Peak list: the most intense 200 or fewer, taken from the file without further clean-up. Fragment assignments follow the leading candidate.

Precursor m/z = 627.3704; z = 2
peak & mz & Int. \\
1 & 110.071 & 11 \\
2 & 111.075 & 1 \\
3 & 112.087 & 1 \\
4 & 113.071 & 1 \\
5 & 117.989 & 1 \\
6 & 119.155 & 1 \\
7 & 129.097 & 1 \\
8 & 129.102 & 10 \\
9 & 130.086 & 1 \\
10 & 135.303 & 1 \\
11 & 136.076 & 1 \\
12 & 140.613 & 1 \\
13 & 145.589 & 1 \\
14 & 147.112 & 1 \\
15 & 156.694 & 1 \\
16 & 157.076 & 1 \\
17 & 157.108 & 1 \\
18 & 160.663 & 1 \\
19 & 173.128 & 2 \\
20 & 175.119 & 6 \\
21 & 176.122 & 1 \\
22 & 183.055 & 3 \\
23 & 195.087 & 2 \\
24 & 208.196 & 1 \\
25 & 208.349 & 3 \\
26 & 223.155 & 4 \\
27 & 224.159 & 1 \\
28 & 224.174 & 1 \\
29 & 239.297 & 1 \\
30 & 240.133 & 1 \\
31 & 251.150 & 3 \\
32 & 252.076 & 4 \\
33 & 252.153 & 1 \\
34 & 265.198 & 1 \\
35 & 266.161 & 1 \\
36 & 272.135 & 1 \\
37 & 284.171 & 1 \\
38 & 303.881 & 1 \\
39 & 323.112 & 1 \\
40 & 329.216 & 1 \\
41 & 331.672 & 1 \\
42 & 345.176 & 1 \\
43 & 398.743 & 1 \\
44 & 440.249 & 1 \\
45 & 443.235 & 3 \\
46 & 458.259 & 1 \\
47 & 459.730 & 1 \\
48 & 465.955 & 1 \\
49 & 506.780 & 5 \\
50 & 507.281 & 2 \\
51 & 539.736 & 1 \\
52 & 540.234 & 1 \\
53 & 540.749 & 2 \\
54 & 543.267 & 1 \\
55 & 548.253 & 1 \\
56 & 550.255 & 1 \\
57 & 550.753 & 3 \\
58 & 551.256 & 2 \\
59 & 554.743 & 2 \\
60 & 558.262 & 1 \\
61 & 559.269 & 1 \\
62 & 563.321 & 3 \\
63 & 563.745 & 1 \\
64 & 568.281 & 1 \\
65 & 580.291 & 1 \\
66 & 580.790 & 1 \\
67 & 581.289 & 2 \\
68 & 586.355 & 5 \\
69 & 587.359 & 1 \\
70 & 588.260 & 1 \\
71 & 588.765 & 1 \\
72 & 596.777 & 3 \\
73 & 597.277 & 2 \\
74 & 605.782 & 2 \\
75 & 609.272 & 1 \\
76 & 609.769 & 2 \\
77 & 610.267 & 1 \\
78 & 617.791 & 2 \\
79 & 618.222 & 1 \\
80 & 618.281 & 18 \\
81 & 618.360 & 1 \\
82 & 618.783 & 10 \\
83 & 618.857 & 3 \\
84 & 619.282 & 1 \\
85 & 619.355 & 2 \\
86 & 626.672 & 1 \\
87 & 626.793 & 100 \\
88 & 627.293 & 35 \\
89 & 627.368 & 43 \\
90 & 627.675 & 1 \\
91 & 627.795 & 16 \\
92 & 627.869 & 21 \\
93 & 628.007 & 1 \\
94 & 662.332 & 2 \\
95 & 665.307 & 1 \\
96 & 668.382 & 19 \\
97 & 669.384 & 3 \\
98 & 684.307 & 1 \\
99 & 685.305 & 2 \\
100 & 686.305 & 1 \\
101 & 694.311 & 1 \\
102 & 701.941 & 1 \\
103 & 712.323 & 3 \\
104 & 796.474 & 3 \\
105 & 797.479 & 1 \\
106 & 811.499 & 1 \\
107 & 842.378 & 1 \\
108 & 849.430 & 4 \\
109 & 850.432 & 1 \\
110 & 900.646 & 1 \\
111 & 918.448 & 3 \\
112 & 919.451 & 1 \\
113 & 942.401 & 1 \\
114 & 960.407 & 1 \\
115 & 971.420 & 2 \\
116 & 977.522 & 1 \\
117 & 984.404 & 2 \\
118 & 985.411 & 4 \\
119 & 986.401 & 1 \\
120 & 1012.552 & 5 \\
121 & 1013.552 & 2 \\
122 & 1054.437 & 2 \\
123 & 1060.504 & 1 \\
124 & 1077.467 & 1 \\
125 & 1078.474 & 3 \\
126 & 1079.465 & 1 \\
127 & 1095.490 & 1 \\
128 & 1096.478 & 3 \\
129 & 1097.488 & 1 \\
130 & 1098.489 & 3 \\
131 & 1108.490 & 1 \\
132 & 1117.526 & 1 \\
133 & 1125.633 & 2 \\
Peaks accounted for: 175.12 (y1 +R) | 443.24 (y4 +PNG) | 668.38 (y6 +PK) | 796.47 (y7 +K) | 398.74 (y7 2+) | 1012.55 (y9 +SE) | 506.78 (y9 2+) | 1125.63 (y10 +L) | 563.32 (y10 2+) | 329.22 (b3 +KLS) | 458.26 (b4 +E) | 586.36 (b5 +K) | 811.50 (b7 +PK) | 157.11 (y1-H2O) | 224.17 (b2-H2O) | 440.25 (b4-H2O) | 618.36 (parent-H2O 2+) | 618.86 (parent-NH3 2+) | 627.37 (parent 2+) | 345.18 (internal SEK) | 112.09 (imm. R-NH3) | 176.12 (y1 isotope) | 507.28 (y9 2+ isotope) | 587.36 (b5 isotope) | 619.36 (parent-NH3 2+ isotope) | 627.87 (parent 2+ isotope) | 669.38 (y6 isotope) | 797.48 (y7 isotope) | 1013.55 (y9 isotope)
First choice: KLSEKPKPNGR
P(correct): 99%
Modified residues: none
Precursor error: +0.9 ppm
Share of listed intensity explained: 30%
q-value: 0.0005
Protein match: Protein LYRIC (MTDH, Q86UE4)
Taxon: Homo sapiens
Observed mass: 1252.726 Da
Order not fixed by the main ion series: P6-K7, P8-G10

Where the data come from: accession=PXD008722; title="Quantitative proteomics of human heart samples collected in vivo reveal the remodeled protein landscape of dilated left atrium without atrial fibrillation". Taxon: Homo sapiens. Deep label-free proteomics of cardiac biopsies taken during mitral valve surgery from patients with mitral valve regurgitation and dilated left atrium but no atrial fibrillation, comparing right atrium, left atrium and left ventricle. These runs cover only right atrial biopsies from three individuals, each pre-fractionated into 12 high-pH fractions. Experimental condition: material: right atrium biopsy; clinical group: mitral valve regurgitation; fraction: 9. The protease here was trypsin. These are HCD spectra acquired on Q Exactive.